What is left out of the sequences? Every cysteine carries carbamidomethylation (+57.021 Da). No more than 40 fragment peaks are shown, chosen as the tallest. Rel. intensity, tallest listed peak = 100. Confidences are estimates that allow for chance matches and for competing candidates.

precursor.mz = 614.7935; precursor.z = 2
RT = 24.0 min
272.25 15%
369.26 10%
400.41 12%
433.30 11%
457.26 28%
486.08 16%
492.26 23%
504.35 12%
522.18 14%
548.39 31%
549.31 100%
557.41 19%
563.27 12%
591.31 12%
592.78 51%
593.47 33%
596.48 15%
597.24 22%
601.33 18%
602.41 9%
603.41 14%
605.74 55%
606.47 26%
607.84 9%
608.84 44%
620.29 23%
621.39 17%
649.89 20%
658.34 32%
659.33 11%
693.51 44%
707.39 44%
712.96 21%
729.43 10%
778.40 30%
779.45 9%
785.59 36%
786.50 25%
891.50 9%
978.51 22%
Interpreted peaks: y6 at 492.26 | y7 +A at 563.27 | y8 +G at 620.29 | y9 +S at 707.39 | y10 +A at 778.40 | y11 +L at 891.50 | y12 +S at 978.51 | b5 at 522.18 | b4-H2O at 433.30 | b5-H2O at 504.35 | b6-H2O at 591.31 | parent-H2O++ at 605.74 | y10 M+1 at 779.45
Best match: SYSLASGAGGSGSK
How sure: 99%
Mods: none | Theoretical neutral mass: 1227.5731 Da | Intensity explained: 29% | Bond coverage: 7 of 13 | Measured neutral mass: 1227.572 Da | Order not fixed by the main ion series: S1-Y2, G9-K14

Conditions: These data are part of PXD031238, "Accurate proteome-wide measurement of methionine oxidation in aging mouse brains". Origin (species): Mus musculus. Sample conditions: strain: C57BL/6; material: brain cortex. The proteins were cleaved with trypsin. Mass spectrometer Orbitrap Fusion Lumos, fragmentation CID. Fragment m/z values are accurate only to about 0.5.